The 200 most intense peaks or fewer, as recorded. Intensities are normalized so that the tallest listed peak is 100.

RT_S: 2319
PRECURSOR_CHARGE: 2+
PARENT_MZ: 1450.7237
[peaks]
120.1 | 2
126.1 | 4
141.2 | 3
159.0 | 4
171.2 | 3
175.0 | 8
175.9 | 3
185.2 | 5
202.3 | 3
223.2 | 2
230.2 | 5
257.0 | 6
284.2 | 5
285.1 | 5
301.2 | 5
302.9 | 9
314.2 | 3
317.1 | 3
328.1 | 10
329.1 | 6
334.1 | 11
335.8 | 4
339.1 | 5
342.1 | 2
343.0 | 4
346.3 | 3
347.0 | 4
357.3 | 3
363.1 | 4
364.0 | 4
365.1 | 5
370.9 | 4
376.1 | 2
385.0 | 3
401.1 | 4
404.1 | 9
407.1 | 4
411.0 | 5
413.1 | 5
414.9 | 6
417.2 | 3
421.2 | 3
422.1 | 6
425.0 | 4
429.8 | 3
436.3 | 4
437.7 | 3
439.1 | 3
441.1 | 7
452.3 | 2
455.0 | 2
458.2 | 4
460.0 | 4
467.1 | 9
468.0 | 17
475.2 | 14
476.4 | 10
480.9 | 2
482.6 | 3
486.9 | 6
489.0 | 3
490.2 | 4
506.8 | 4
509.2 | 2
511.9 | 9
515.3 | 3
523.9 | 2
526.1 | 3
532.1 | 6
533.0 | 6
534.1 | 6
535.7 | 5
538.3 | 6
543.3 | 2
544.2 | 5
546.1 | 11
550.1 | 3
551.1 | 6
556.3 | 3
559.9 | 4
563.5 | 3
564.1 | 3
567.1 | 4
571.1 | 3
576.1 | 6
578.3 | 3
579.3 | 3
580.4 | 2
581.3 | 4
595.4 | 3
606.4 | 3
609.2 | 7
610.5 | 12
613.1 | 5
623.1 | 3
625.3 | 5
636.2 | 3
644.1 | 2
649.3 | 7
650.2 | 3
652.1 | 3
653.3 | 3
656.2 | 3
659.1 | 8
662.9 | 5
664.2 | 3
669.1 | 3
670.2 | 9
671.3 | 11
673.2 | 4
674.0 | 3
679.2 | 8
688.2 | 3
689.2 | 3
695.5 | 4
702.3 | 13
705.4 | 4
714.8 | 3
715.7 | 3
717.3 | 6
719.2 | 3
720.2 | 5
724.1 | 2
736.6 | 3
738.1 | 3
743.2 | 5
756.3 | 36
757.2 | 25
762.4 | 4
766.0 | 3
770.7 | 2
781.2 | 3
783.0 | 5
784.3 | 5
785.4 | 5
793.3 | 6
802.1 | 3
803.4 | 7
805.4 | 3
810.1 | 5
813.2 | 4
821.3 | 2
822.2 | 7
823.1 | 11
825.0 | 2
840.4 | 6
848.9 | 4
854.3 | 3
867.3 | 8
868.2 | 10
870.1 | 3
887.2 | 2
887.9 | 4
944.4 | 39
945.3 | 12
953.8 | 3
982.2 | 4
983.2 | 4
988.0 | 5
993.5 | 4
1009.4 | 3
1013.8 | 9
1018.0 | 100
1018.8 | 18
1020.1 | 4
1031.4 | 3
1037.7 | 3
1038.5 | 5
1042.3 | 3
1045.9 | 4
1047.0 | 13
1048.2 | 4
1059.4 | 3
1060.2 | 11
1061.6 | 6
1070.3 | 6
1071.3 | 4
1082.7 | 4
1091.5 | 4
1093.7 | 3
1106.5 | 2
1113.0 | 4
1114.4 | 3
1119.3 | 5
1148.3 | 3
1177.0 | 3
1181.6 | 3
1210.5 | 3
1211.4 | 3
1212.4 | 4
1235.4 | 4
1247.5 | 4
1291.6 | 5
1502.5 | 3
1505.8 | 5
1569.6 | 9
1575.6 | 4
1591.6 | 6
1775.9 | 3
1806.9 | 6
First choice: WFTDFLGPPSGQPAGGLIDGMPLAATQR (confidence 99%)
Formula: C132H198N34O38S
Calculated monoisotopic mass: 2899.4327 Da
Precursor mass error: +0.1 ppm
Matched intensity: 26%
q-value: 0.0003
Protein match: Paired amphipathic helix protein Sin3a (Sin3A, A0A0B4K765)
Location: 975-1002
Observed mass: 2899.433 Da
Order not fixed by the main ion series: W1-F2, T3-D4, F5-G7, P8-I18, G20-M21
Peak annotations:
1018.0,y21++
944.4,y9
756.3,y7
475.2,y4
945.3,y9 M+1
546.1,y5
334.1,b2
404.1,y3
302.9,y2
659.1,y6
867.3,b7
679.2,b5-H2O
175.0,y1
532.1,b4-H2O
407.1,a3
417.2,b3-H2O
550.1,b4
1059.4,y10
120.1,Imm-F

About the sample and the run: The study's record names Drosophila melanogaster and Homo sapiens. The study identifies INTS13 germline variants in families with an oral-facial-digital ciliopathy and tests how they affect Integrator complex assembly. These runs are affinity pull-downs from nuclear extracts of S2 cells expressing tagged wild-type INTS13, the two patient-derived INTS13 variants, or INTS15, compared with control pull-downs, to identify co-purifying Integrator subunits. The digest was prepared with trypsin. The instrument was Orbitrap Fusion. Fragment tolerance: 0.5 m/z.